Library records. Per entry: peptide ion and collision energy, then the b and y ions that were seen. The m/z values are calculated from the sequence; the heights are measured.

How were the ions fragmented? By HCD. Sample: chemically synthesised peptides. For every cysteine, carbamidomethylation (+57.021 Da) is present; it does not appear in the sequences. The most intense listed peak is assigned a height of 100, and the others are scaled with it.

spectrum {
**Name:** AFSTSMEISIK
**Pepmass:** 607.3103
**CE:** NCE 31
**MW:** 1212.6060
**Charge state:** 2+
    (147.113 | 11) = y1
    (219.113 | 53) = b2
    (260.197 | 5) = y2
    (306.145 | 9) = b3
    (347.229 | 26) = y3
    (460.313 | 16) = y4
    (571.792 | 1) = y10++
    (589.356 | 11) = y5
    (720.396 | 20) = y6
    (807.428 | 45) = y7
    (908.476 | 30) = y8
    (995.508 | 100) = y9
    (1142.576 | 2) = y10
}

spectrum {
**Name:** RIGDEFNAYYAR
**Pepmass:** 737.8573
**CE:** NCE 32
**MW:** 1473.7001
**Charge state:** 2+
    (175.119 | 61) = y1
    (246.156 | 6) = y2
    (270.192 | 4) = b2
    (327.214 | 3) = b3
    (409.219 | 7) = y3
    (416.701 | 7) = b7++
    (442.241 | 100) = b4
    (452.220 | 12) = b8++
    (452.719 | 5) = y7++
    (533.751 | 3) = b9++
    (571.283 | 16) = b5
    (572.283 | 8) = y4
    (615.283 | 1) = b10++
    (643.320 | 7) = y5
    (659.807 | 1) = y11++
    (718.352 | 8) = b6
    (757.363 | 7) = y6
    (832.395 | 14) = b7
    (903.432 | 32) = b8
    (904.431 | 31) = y7
    (1033.474 | 72) = y8
    (1066.495 | 29) = b9
    (1148.501 | 4) = y9
    (1205.522 | 20) = y10
    (1229.559 | 12) = b10
    (1300.596 | 12) = b11
    (1318.606 | 24) = y11
}

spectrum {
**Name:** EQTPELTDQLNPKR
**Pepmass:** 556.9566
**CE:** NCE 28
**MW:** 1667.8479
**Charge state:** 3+
    (175.119 | 4) = y1
    (257.658 | 1) = y4++
    (258.108 | 10) = b2
    (359.156 | 4) = b3
    (378.230 | 3) = y6++
    (400.267 | 9) = y3
    (435.743 | 3) = y7++
    (486.267 | 11) = y8++
    (514.310 | 7) = y4
    (542.809 | 17) = y9++
    (607.330 | 12) = y10++
    (627.394 | 4) = y5
    (655.857 | 100) = y11++
    (706.381 | 35) = y12++
    (755.452 | 4) = y6
    (870.479 | 3) = y7
    (971.527 | 5) = y8
    (1084.611 | 3) = y9
    (1213.654 | 1) = y10
}

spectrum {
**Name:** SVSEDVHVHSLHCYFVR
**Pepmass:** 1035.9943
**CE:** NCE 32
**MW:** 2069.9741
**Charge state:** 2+
    (175.119 | 16) = y1
    (187.108 | 7) = b2
    (274.140 | 3) = b3
    (274.187 | 3) = y2
    (403.182 | 4) = b4
    (421.256 | 5) = y3
    (518.209 | 13) = b5
    (584.319 | 6) = y4
    (609.795 | 8) = y9++
    (617.278 | 6) = b6
    (659.330 | 6) = y10++
    (664.323 | 1) = b12++
    (727.859 | 24) = y11++
    (744.350 | 14) = y5
    (754.337 | 45) = b7
    (777.393 | 26) = y12++
    (825.870 | 2) = b14++
    (834.907 | 7) = y13++
    (853.405 | 28) = b8
    (881.409 | 24) = y6
    (899.428 | 4) = y14++
    (942.944 | 12) = y15++
    (990.464 | 11) = b9
    (992.478 | 1) = y16++
    (994.493 | 13) = y7
    (1077.496 | 4) = b10
    (1081.525 | 43) = y8
    (1190.580 | 3) = b11
    (1218.584 | 100) = y9
    (1317.652 | 36) = y10
    (1327.639 | 4) = b12
    (1454.711 | 21) = y11
    (1553.779 | 2) = y12
    (1668.806 | 2) = y13
    (1896.870 | 2) = b16
}

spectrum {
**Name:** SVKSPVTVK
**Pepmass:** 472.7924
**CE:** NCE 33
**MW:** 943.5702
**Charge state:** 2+
    (147.113 | 63) = y1
    (187.108 | 17) = b2
    (246.181 | 19) = y2
    (315.203 | 6) = b3
    (347.229 | 26) = y3
    (350.205 | 3) = b7++
    (379.742 | 36) = y7++
    (402.235 | 13) = b4
    (429.276 | 6) = y8++
    (446.297 | 3) = y4
    (499.287 | 3) = b5
    (543.350 | 64) = y5
    (598.356 | 6) = b6
    (630.382 | 100) = y6
    (699.404 | 8) = b7
    (758.477 | 87) = y7
}

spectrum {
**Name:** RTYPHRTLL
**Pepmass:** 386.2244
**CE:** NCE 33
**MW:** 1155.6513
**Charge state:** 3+
    (132.102 | 19) = y1
    (245.186 | 3) = y2
    (258.156 | 40) = b2
    (320.200 | 6) = y5++
    (328.169 | 7) = b5++
    (368.727 | 11) = y6++
    (406.220 | 29) = b6++
    (421.219 | 100) = b3
    (456.744 | 22) = b7++
    (502.335 | 40) = y4
    (513.286 | 6) = b8++
    (518.272 | 11) = b4
    (639.394 | 57) = y5
    (655.331 | 9) = b5
    (736.446 | 21) = y6
    (899.510 | 1) = y7
}

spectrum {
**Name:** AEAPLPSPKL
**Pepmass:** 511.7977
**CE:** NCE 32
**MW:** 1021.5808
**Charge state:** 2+
    (132.102 | 4) = y1
    (201.087 | 100) = b2
    (260.197 | 4) = y2
    (271.171 | 4) = y5++
    (272.124 | 17) = b3
    (327.713 | 1) = y6++
    (357.250 | 41) = y3
    (369.177 | 3) = b4
    (376.239 | 16) = y7++
    (411.758 | 6) = y8++
    (444.282 | 7) = y4
    (482.261 | 1) = b5
    (541.334 | 93) = y5
    (654.419 | 14) = y6
    (751.471 | 59) = y7
    (822.508 | 36) = y8
}

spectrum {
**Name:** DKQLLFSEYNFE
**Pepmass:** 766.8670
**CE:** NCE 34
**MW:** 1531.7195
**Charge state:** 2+
    (148.060 | 43) = y1
    (244.129 | 22) = b2
    (295.129 | 100) = y2
    (372.188 | 24) = b3
    (409.172 | 10) = y3
    (485.272 | 37) = b4
    (572.235 | 4) = y4
    (598.356 | 27) = b5
    (693.340 | 1) = b11++
    (745.424 | 17) = b6
    (788.310 | 4) = y6
    (832.456 | 3) = b7
    (935.378 | 2) = y7
    (961.499 | 9) = b8
    (1124.562 | 5) = b9
    (1238.605 | 7) = b10
}

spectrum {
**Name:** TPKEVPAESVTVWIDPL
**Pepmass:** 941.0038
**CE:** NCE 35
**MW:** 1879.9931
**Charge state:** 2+
    (132.102 | 2) = y1
    (199.108 | 2) = b2
    (229.155 | 100) = y2
    (327.203 | 4) = b3
    (344.182 | 24) = y3
    (426.727 | 4) = b8++
    (456.245 | 14) = b4
    (470.243 | 8) = b9++
    (519.777 | 1) = b10++
    (555.314 | 24) = b5
    (570.301 | 8) = b11++
    (643.345 | 1) = y5
    (652.366 | 2) = b6
    (712.875 | 3) = b13++
    (723.404 | 4) = b7
    (852.446 | 10) = b8
    (939.478 | 7) = b9
    (1038.547 | 8) = b10
    (1139.594 | 6) = b11
    (1238.663 | 13) = b12
    (1424.742 | 4) = b13
    (1537.826 | 2) = b14
    (1652.853 | 4) = b15
}